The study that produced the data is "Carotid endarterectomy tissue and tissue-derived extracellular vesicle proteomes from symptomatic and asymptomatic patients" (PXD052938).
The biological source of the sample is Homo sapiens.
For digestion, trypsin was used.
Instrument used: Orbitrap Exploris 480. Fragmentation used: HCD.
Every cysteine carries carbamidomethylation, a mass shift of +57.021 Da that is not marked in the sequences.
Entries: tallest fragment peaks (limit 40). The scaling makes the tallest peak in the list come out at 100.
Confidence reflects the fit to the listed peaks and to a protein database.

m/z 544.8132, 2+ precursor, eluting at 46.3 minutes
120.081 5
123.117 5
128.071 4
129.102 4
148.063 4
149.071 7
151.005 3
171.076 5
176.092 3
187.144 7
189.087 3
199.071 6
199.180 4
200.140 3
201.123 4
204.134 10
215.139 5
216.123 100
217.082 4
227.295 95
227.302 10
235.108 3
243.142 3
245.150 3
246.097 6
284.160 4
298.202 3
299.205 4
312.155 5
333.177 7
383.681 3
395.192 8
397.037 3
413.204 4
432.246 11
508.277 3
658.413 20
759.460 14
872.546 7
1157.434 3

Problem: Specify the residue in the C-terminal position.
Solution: It is lysine (K).

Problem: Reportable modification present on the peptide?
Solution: None.

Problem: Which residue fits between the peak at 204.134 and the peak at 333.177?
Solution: Between the peaks lies a gap of 129.043, matching glutamate (E), for which the residue mass is 129.043.

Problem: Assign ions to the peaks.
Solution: 204.134 = y2 +GK, 333.177 = y3 +E, 432.246 = y4 +V, 658.413 = y6 +LI, 759.460 = y7 +T, 872.546 = y8 +L, 217.082 = b2 +ES, 129.102 = y1-H2O, 199.071 = b2-H2O, 312.155 = b3-H2O, 413.204 = b4-H2O, 189.087 = a2

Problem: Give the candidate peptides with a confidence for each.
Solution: ESLTLIVEGK - 99%

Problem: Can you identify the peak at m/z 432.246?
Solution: You are looking at y4 at m/z 432.246, which corresponds to the last 4 residues (VEGK), charge 1+.

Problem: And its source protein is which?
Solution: CD166 antigen (ALCAM, Q13740), residues 406 to 415.

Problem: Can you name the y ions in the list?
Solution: y2, y3, y4, y6, y7 and y8.

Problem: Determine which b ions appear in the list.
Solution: b2.